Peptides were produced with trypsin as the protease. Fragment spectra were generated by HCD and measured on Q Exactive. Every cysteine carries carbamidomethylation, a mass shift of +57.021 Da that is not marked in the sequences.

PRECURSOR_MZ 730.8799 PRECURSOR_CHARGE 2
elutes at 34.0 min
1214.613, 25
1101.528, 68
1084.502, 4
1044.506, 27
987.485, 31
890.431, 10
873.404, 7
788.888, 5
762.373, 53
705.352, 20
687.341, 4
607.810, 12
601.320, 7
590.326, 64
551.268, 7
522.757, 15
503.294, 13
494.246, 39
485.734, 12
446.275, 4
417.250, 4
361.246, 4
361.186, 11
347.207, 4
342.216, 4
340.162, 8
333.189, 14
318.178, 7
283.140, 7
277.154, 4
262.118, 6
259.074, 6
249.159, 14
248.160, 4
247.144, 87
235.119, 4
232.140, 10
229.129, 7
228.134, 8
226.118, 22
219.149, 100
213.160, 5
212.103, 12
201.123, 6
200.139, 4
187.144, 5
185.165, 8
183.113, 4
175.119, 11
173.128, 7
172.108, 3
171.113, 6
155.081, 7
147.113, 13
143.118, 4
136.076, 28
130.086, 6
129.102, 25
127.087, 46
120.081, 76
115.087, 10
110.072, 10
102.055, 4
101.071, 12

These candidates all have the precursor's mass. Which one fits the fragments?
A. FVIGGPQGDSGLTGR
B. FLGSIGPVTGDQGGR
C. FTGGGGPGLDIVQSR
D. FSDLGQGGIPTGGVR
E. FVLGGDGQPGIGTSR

Option A, FVIGGPQGDSGLTGR. The b and y ions that match come to 19 for A, 3 for B, 1 for C, 1 for D and 12 for E.

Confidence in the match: 99%
Marked peaks:
175.12 → y(1)
232.14 → y(2)
333.19 → y(3)
446.28 → y(4)
503.29 → y(5)
590.33 → y(6)
705.35 → y(7)
762.37 → y(8)
890.43 → y(9)
987.49 → y(10)
494.25 → y(10)++
1044.51 → y(11)
522.76 → y(11)++
1101.53 → y(12)
551.27 → y(12)++
1214.61 → y(13)
607.81 → y(13)++
247.14 → b(2)
417.25 → b(4)
687.34 → y(7)-H2O
873.40 → y(9)-NH3
485.73 → y(10)-NH3++
1084.50 → y(12)-NH3
342.22 → b(3)-H2O
219.15 → a(2)
127.09 → internal-GP-CO
143.12 → internal-IG-CO
155.08 → internal-GP
171.11 → internal-IG
185.17 → internal-VI-CO
212.10 → internal-GGP
213.16 → internal-VI
226.12 → internal-PQ
228.13 → internal-IGG
283.14 → internal-GPQ
340.16 → internal-GGPQ
101.07 → Imm-Q
120.08 → Imm-F